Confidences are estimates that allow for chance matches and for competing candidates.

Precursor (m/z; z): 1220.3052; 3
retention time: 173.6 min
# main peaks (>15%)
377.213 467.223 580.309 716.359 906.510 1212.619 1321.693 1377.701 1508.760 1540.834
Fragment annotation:
- 377.213: y3
- 467.223: b4
- 580.309: b5
- 716.359: y13(2+)
- 906.510: b8
- 1212.619: y22(2+)
Interpretation: HTLDIINVLTDQNPIQVVVDAITNTGPREDTTR
Match confidence: toss-up, 60%
Alternatives: another sequence or form - toss-up, 40%
Neutral mass: 3657.894 Da

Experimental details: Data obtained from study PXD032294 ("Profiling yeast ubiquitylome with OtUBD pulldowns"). Sample: Saccharomyces cerevisiae. Recorded for this sample: material: whole cell lysate, affinity pulldown eluate; medium: YPD; time: mid-exponential phase. Enzymatic digestion was performed using trypsin. Data were collected on Q Exactive.